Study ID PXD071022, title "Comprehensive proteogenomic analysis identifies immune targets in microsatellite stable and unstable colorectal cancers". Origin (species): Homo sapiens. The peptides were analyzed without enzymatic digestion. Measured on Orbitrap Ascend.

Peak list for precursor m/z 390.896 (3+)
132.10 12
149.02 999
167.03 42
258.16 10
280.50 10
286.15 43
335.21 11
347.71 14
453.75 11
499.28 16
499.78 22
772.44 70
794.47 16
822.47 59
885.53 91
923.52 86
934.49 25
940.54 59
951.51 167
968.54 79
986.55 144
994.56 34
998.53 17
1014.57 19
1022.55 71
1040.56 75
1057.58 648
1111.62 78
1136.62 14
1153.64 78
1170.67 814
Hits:
* REIRRQEAI, 99%
Calculated monoisotopic mass: 1169.6629 Da
Bond coverage: 5 of 8
Source protein: Neuroepithelial cell-transforming gene 1 protein (NET1, Q7Z628)
Protein positions: 171-179
Interpreted peaks:
132.10  y1 +I
772.44  y6
885.53  y7 +I
1014.57  y8 +E
286.15  b2 +RE
968.54  b7
499.28  y8-NH3^2
347.71  b5-NH3^2
822.47  b6-NH3
951.51  b7-NH3
1022.55  b8-NH3
258.16  a2
940.54  a7
1170.67  precursor